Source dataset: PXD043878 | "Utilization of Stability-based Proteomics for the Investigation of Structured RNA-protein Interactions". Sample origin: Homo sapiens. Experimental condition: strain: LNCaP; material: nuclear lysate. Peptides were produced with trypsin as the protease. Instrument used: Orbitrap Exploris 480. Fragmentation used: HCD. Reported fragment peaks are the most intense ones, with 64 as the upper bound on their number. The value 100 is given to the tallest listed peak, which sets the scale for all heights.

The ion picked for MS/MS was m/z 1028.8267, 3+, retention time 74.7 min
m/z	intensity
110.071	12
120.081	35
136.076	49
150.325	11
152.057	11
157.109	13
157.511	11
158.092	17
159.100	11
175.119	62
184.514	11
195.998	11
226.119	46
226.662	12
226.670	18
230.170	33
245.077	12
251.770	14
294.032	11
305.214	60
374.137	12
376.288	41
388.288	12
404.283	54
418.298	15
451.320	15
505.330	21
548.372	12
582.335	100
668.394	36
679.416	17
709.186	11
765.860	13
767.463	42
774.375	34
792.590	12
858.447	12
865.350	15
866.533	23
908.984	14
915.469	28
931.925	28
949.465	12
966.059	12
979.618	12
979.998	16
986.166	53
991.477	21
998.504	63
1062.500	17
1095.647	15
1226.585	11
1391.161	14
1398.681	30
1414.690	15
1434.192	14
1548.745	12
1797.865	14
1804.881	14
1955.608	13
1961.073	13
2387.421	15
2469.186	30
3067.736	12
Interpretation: [TMTpro]-VTYVVLDEADRMFDM[Oxidation]GFEPQVM[Oxidation]R
P(correct): 80%
Runners-up: [TMTpro]-VTYVVLDEADRM[Oxidation]FDM[Oxidation]GFEPQVMR (5%)
Localization is not certain.
Interpreted peaks for the leading candidate:
110.071	12	unknown
120.081	35	immonium F
136.076	49	immonium Y
150.325	11	unknown
152.057	11	unknown
157.109	13	y1-H2O
157.511	11	unknown
158.092	17	y1-NH3
159.100	11	unknown
175.119	62	y1
184.514	11	unknown
195.998	11	unknown
226.119	46	unknown
226.662	12	unknown
226.670	18	unknown
230.170	33	unknown
245.077	12	unknown
251.770	14	unknown
294.032	11	unknown
305.214	60	whole tag
374.137	12	unknown
376.288	41	a1
388.288	12	unknown
404.283	54	b1
418.298	15	unknown
451.320	15	unknown
505.330	21	b2
548.372	12	unknown
582.335	100	y5-CH4SO
668.394	36	b3
679.416	17	unknown
709.186	11	unknown
765.860	13	unknown
767.463	42	b4
774.375	34	unknown
792.590	12	unknown
858.447	12	y7-CH4SO
865.350	15	unknown
866.533	23	b5
908.984	14	unknown
915.469	28	y8-CH4SO
931.925	28	unknown
949.465	12	unknown
966.059	12	unknown
979.618	12	b6
979.998	16	b14^2
986.166	53	unknown
991.477	21	unknown
998.504	63	unknown
1062.500	17	y9-CH4SO
1095.647	15	unknown
1226.585	11	unknown
1391.161	14	unknown
1398.681	30	unknown
1414.690	15	unknown
1434.192	14	unknown
1548.745	12	unknown
1797.865	14	unknown
1804.881	14	unknown
1955.608	13	unknown
1961.073	13	unknown
2387.421	15	unknown
2469.186	30	unknown
3067.736	12	unknown